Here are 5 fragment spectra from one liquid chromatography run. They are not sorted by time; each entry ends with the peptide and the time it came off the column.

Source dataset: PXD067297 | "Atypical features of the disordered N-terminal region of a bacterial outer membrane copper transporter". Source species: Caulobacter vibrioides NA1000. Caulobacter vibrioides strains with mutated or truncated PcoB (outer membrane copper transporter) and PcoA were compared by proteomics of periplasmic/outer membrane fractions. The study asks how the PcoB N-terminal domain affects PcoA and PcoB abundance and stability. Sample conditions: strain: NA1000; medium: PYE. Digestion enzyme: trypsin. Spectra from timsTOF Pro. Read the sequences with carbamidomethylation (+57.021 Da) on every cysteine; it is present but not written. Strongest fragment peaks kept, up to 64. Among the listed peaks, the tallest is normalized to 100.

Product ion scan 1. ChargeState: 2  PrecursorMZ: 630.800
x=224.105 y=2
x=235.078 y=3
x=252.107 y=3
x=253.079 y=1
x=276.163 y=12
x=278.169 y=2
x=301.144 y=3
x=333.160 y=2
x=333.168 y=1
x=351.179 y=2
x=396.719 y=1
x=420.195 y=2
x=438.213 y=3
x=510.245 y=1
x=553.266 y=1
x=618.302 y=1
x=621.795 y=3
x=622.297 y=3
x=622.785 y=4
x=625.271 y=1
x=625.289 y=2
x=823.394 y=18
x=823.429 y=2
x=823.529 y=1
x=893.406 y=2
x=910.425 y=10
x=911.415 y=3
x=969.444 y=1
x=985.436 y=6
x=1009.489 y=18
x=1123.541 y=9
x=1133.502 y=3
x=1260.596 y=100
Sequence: HNVSPTYADTR (99%)
Peak identities:
276.163,y2+
625.289,y5+
823.394,y7+
910.425,y8+
1009.489,y9+
1123.541,y10+
252.107,b2+
351.179,b3+
438.213,b4+
985.436,b9+
893.406,y8-NH3+
553.266,y10-H2O++
235.078,b2-NH3+
333.168,b3-H2O+
420.195,b4-H2O+
618.302,b6-H2O+
621.795,precursor-H2O++
622.297,precursor-NH3++
1260.596,precursor+
tR = 15.4 min

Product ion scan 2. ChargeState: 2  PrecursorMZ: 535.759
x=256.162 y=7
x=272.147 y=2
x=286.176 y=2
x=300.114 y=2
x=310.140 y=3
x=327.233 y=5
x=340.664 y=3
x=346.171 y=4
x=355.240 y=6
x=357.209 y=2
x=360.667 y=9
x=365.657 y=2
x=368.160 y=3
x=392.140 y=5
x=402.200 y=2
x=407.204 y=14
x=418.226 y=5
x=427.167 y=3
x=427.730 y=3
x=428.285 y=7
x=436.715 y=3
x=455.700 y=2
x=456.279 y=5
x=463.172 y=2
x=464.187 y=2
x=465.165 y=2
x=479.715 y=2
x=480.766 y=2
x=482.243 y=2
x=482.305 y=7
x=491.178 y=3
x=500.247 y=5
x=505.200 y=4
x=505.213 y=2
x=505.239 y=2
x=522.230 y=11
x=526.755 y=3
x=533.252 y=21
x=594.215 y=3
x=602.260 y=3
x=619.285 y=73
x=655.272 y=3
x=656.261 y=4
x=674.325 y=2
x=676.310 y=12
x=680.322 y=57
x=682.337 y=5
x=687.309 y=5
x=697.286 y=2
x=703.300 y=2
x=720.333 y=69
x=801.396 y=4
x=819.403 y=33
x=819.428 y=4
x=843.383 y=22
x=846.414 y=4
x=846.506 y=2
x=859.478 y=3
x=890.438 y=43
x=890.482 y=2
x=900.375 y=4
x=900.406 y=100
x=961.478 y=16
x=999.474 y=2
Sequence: AVGYFDEAAK (99%)
Peak identities:
418.226,y4+
533.252,y5+
680.322,y6+
340.664,y6++
843.383,y7+
900.406,y8+
999.474,y9+
526.755,precursor-H2O++
368.160,GYF internal
tR = 25.0 min

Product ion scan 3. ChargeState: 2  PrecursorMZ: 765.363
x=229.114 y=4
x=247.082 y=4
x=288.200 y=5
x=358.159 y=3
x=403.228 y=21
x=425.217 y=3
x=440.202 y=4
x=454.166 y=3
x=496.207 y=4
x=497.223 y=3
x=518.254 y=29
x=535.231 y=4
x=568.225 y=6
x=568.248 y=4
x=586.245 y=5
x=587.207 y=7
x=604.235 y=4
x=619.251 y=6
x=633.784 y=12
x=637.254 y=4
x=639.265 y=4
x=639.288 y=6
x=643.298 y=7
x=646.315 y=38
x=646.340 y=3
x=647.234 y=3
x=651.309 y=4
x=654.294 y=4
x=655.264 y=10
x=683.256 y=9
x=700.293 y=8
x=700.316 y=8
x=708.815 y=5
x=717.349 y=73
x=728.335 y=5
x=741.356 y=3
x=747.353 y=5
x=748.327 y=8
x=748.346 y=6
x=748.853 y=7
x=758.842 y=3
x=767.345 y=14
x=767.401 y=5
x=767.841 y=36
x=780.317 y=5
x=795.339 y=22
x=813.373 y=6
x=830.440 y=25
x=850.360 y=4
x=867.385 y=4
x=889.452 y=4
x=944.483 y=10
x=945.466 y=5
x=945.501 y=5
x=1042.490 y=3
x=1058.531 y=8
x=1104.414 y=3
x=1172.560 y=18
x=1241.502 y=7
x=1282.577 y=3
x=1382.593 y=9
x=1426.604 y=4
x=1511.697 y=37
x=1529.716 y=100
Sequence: LDQ[+0.9840]NNNLAQDDLR (99%)
Peak identities:
288.200,y2+
403.228,y3+
518.254,y4+
646.315,y5+
717.349,y6+
830.440,y7+
944.483,y8+
1058.531,y9+
1172.560,y10+
651.309,y11++
708.815,y12++
358.159,b3+
586.245,b5+
700.293,b6+
813.373,b7+
700.316,y6-NH3+
683.256,b6-NH3+
867.385,b8-NH3+
1529.716,precursor+
tR = 23.8 min

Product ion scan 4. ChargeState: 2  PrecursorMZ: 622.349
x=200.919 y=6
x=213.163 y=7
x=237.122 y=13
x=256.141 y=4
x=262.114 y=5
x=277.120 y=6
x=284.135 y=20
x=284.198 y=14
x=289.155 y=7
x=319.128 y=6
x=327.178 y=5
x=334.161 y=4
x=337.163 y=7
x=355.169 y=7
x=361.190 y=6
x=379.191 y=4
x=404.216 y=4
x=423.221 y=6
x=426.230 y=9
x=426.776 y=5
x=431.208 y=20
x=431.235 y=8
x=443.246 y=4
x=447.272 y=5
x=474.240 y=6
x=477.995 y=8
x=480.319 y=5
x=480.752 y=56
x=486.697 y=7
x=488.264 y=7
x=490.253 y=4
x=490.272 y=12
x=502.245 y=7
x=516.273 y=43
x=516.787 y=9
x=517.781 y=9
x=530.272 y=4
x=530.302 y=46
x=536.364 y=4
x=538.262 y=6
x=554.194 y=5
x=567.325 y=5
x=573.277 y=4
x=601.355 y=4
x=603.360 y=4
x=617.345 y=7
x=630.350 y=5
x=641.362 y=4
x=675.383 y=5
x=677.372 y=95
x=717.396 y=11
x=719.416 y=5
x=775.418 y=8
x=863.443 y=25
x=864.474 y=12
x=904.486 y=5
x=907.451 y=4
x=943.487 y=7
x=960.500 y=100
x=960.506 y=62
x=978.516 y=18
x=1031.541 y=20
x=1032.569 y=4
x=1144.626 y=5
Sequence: VLAPWFVAANR (99%)
Peak identities:
431.235,y4+
530.302,y5+
677.372,y6+
863.443,y7+
960.506,y8+
480.752,y8++
1031.541,y9+
516.273,y9++
1144.626,y10+
213.163,b2+
284.198,b3+
567.325,b5+
943.487,y8-NH3+
431.208,PWF internal
502.245,APWF internal
530.272,PWFV internal
tR = 47.9 min

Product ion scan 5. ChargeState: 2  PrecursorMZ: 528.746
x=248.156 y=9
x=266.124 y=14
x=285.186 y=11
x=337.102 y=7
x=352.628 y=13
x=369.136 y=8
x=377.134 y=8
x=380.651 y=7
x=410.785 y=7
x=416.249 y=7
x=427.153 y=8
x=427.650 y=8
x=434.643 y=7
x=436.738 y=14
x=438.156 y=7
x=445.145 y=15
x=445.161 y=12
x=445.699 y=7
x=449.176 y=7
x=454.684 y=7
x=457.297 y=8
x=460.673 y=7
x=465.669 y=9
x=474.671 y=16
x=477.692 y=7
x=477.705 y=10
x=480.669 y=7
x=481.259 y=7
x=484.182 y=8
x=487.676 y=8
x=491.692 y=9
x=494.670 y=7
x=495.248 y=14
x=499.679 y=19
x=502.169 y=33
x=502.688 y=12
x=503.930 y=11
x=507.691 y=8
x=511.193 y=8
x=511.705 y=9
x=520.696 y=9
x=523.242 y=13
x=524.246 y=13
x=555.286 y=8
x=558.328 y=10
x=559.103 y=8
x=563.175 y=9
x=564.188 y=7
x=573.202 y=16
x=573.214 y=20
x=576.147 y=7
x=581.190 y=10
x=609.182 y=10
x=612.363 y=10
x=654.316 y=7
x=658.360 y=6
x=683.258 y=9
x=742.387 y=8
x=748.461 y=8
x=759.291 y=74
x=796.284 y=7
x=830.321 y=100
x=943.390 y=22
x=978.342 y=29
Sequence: IIAWAGHCE (99%)
Peak identities:
445.145,y3+
502.169,y4+
573.214,y5+
759.291,y6+
830.321,y7+
266.124,AGH internal
tR = 27.1 min